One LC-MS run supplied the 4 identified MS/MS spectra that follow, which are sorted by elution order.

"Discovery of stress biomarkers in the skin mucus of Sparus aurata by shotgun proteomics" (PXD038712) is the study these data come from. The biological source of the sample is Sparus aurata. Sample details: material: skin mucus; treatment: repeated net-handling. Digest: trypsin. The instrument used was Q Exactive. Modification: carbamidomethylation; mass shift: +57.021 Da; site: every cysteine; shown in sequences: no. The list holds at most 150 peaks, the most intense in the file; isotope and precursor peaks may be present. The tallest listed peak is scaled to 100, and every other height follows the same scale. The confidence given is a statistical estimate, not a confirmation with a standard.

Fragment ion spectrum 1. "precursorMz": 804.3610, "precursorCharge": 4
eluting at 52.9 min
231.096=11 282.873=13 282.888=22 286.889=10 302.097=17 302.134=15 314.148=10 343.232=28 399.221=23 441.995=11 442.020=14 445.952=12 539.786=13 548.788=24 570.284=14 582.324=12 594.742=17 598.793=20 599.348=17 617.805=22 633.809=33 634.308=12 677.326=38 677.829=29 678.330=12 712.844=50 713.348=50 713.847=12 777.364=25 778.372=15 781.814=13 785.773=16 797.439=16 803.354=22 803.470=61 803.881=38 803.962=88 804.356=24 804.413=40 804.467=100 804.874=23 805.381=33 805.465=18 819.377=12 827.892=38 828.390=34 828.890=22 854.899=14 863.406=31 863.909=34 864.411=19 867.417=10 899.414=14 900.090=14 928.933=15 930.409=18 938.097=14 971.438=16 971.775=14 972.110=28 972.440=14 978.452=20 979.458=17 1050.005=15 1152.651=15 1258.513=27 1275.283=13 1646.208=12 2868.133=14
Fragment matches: y13++ iso1 (713.348); y13++ (712.844); y12++ (677.326); y15++ (827.892); y16++ iso1 (863.909); y15++ iso1 (828.390); y11++ (633.809); y16++ (863.406); y12++ iso1 (677.829); y27+++ iso2 (972.110); b12 (1258.513); y14++ (777.364); y6++ (399.221); y15++ iso2 (828.890); y18++ (978.452); y16++ iso2 (864.411); b3 (302.097); y27+++ (971.438); y6 (797.439); internal EAT (302.134); y27+++ iso1 (971.775); y25+++ (899.414); y27+++ iso3 (972.440); y16-NH3++ (854.899); y13++ iso2 (713.847); y15-NH3++ (819.377); y11++ iso1 (634.308); y12++ iso2 (678.330); internal ET (231.096)
Candidate sequences:
1. DGETDSRPAEEATEATEASAGPEDHRESLR as its M+1 isotope, 90%
Backbone bonds with an ion: 10 of 29
Order not shown by the fragments: D1-E3, T4-D5, S6-A12, T13-E14, A20-D24, H25-R30

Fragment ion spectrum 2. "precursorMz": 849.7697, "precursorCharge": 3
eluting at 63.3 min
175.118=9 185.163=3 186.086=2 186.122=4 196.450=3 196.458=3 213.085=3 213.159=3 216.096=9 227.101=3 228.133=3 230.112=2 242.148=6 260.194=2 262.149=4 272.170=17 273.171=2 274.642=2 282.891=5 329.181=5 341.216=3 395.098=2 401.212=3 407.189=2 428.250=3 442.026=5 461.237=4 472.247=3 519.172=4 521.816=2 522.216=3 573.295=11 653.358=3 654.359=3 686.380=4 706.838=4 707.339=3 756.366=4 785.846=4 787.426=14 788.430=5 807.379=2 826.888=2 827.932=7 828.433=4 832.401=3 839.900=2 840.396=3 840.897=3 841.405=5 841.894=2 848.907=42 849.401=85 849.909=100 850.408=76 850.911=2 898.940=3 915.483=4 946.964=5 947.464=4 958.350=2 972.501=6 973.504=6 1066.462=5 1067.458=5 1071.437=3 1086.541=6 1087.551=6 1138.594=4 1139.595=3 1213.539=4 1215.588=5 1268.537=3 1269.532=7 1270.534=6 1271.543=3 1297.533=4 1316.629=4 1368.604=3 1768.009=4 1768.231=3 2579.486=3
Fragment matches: y2 (272.170); y7 (787.426); y5 (573.295); y1 (175.118); y9 (972.501); y9 iso1 (973.504); y10 (1086.541); b2 (242.148); y10 iso1 (1087.551); y11 (1215.588); y7 iso1 (788.430); y16-NH3++ (841.405); y18++ (946.964); y12 (1316.629); y6 (686.380); y18++ iso1 (947.464); y8 (915.483); internal GK (186.122); y3 (401.212); b6 iso1 (654.359); b6 (653.358); internal PD (213.085); internal PE (227.101); y4 (472.247); internal QG (186.086); internal QT (230.112); internal PPPD (407.189); y2 iso1 (273.171)
Candidate sequences:
1. LQGKPEPPPDGLTENGQTITAEPR as its M+2 isotope, 99%
Backbone bonds with an ion: 14 of 23
Order not shown by the fragments: L1-Q2, G3-E6, P7-L12

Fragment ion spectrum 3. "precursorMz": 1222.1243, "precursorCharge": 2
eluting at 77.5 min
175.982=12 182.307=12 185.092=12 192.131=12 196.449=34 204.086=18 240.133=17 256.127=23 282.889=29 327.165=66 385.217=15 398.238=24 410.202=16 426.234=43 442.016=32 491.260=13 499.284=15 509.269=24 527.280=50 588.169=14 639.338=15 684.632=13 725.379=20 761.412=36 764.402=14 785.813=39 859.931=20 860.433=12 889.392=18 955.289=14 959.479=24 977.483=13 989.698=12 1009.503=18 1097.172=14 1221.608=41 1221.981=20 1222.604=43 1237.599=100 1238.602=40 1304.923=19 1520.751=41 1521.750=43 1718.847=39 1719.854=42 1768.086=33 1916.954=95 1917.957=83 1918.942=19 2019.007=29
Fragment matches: y11 (1237.599); y18 (1916.954); y18 iso1 (1917.957); b4 (327.165); b6 (527.280); b5 (426.234); y14 iso1 (1521.750); y16 iso1 (1719.854); y14 (1520.751); y11 iso1 (1238.602); y16 (1718.847); y7 (761.412); y9-H2O (959.479); b6-H2O (509.269); a5 (398.238); b3 (256.127); y16++ (859.931); b8 (725.379); y19++ (1009.503); internal PAA (240.133); y3-H2O (385.217); a6 (499.284); y9 (977.483); y16++ iso1 (860.433); b2 (185.092)
Candidate sequences:
1. SPAAVTPTPTPSVPYTN[Deamidated]GTTVQQK, 90%
Backbone bonds with an ion: 10 of 23
Order not shown by the fragments: S1-P2, P7-T8, P9-T10, P11-V13, P14-Y15, T16-N17, G18-K24

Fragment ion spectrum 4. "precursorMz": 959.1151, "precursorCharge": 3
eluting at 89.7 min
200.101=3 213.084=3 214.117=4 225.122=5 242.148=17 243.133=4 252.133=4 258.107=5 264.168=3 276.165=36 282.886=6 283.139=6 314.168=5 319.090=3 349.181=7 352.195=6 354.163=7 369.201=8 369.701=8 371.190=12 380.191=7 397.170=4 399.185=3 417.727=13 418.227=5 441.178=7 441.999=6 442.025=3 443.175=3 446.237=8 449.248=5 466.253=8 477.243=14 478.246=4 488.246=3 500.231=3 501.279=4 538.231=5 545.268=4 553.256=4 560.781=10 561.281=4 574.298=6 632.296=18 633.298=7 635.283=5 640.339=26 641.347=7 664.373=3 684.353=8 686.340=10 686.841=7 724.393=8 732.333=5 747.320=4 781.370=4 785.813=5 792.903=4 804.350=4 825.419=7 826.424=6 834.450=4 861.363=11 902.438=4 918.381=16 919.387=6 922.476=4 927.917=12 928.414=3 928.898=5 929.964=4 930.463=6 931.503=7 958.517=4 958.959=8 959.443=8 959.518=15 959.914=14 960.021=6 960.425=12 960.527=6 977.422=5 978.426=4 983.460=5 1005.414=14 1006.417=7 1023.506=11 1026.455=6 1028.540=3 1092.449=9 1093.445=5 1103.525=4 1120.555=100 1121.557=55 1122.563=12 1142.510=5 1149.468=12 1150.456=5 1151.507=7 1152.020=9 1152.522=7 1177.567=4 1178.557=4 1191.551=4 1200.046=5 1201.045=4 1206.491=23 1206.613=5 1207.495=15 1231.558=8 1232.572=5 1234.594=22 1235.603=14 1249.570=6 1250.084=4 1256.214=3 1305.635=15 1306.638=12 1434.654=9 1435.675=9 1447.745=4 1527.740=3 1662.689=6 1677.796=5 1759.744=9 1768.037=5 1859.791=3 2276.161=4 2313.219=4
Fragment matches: y2 (276.165); y14 (1206.491); y6 (632.296); y10 (918.381); y14 iso1 (1207.495); b6 (477.243); y11 (1005.414); y13 (1149.468); y9 (861.363); y19 (1759.744); y12 (1092.449); internal PPPPG (446.237); y6 iso1 (633.298); b5 (380.191); y11 iso1 (1006.417); y25++ (1151.507); b10 (825.419); internal PPMD (441.178); y18 (1662.689); a5 (352.195); b7 (574.298); b10 iso1 (826.424); b4 (283.139); y10 iso1 (919.387); internal PPPMD (538.231); y20++ (928.898); y21++ (977.422); y12 iso1 (1093.445); a6 (449.248); y25-H2O++ (1142.510); internal PPPPMD (635.283); y26++ (1200.046); y8 (804.350); y7 (747.320); b11 (922.476); b6 iso1 (478.246); y5 (545.268); internal PPG (252.133); y4 (488.246)
Candidate sequences:
1. GGAPPPPPPGPPPPPMDLGGSSGGGDSGPDTR, 99%
Backbone bonds with an ion: 21 of 31
Order not shown by the fragments: G1-P4, P8-G10, P15-L18, P29-D30, T31-R32